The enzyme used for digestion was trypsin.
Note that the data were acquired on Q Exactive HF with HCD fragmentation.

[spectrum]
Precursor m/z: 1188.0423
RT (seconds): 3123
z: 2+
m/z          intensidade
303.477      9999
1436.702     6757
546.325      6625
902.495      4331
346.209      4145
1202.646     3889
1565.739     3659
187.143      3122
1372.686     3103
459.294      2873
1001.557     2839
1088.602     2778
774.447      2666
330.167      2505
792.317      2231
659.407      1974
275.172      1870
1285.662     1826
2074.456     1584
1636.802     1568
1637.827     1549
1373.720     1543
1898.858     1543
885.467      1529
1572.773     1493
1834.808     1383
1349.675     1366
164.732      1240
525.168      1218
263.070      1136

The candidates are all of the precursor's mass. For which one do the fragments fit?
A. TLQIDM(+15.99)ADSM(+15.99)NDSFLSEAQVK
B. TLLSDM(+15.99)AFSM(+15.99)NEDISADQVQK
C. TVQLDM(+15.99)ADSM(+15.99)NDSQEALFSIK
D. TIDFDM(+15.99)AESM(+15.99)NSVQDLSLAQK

Answer: D, TIDFDM(+15.99)AESM(+15.99)NSVQDLSLAQK. Tally of matched b and y ions: 1 for A, 1 for B, 0 for C and 16 for D.

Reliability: very strong
Annotated peaks: y2 +QK at 275.172, y3 +A at 346.209, y4 +L at 459.294, y5 +S at 546.325, y6 +L at 659.407, y7 +D at 774.447, y8 +Q at 902.495, y9 +V at 1001.557, y10 +S at 1088.602, y11 +N at 1202.646, y12 +M(+15.99) at 1349.675, y13 +S at 1436.702, y14 +E at 1565.739, y15 +A at 1636.802, y17 +DM(+15.99) at 1898.858, b3 +TID at 330.167, y8-NH3 at 885.467, b7-H2O at 792.317, a2 at 187.143, int(DM(+15.99)) at 263.070, int(DFDM(+15.99)) at 525.168